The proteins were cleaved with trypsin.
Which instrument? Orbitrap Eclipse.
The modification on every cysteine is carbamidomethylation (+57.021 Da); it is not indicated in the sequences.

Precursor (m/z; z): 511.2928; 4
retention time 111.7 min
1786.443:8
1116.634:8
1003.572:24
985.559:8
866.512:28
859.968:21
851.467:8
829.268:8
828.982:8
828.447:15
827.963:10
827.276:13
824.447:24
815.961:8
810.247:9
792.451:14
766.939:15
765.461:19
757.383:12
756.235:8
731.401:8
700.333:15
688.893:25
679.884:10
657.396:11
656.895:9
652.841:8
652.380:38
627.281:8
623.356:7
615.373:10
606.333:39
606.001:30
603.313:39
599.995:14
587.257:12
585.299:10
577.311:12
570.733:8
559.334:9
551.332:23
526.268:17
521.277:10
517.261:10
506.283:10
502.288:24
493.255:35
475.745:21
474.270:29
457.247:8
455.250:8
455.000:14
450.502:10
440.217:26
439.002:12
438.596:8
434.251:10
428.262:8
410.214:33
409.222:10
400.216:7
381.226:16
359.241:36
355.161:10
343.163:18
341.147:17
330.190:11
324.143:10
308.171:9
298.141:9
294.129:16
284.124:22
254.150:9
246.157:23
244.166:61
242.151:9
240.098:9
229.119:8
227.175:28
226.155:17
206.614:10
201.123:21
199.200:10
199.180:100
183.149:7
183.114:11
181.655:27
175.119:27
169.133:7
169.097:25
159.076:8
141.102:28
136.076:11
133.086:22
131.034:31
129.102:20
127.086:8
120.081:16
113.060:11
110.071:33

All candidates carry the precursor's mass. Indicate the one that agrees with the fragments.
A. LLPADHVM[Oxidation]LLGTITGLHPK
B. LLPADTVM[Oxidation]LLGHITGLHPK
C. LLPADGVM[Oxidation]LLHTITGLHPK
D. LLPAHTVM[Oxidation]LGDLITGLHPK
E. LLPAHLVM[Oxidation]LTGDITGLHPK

LLPADGVM[Oxidation]LLHTITGLHPK, option C.

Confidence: 0.99
Assigned peaks: 110.071 (imm(H)), 129.102 (y1-H2O+), 199.180 (a2+), 226.155 (y2-H2O+), 227.175 (b2+), 244.166 (y2+), 284.124 (int. PAD), 308.171 (int. GLH), 341.147 (int. PADG), 343.163 (int. ADGV), 381.226 (y3+), 409.222 (int. TGLH), 440.217 (int. PADGV), 502.288 (y9++), 551.332 (y5+), 606.001 (y17+++), 606.333 (y17+++ M+1), 615.373 (y11++), 652.380 (y6+), 656.895 (y12-CH4SO++), 657.396 (y12-CH4SO++ M+1), 679.884 (y12-H2O++), 688.893 (y12++), 765.461 (y7+), 766.939 (y14++), 792.451 (y15-CH4SO++), 824.447 (y15++), 859.968 (y16++), 866.512 (y8+), 985.559 (y9-H2O+), 1003.572 (y9+)